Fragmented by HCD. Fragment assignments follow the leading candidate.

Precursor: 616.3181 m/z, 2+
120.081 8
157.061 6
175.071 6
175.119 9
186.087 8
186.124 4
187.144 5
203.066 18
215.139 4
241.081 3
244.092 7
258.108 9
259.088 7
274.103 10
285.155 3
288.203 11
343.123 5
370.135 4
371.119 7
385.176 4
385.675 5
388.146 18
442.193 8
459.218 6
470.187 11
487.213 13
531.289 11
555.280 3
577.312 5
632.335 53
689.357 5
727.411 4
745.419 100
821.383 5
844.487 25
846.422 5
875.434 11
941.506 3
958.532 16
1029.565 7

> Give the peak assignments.
175.119 = y1 +R, 288.203 = y2 +L, 531.289 = y4 +NE, 632.335 = y5 +T, 745.419 = y6 +L, 844.487 = y7 +V, 958.532 = y8 +N, 1029.565 = y9 +A, 203.066 = b2 +SD, 274.103 = b3 +A, 388.146 = b4 +N, 487.213 = b5 +V, 727.411 = y6-H2O, 941.506 = y8-NH3, 370.135 = b4-H2O, 371.119 = b4-NH3, 470.187 = b5-NH3, 175.071 = a2, 459.218 = a5, 186.087 = internal AN, 187.144 = internal LT-CO, 215.139 = internal LT, 244.092 = internal NE, 285.155 = internal ANV

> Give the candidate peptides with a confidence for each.
SDANVLTNELR, near certain, 99%

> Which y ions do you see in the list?
y1, y2, y4, y5, y6, y7, y8 and y9.

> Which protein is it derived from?
Proteasome subunit alpha type-4 (PSMA4, P25789), residues 81 to 91.

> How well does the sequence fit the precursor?
The calculated m/z equals 616.3175; accordingly, the error equals +1.0 ppm.

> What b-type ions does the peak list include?
b2, b3, b4 and b5.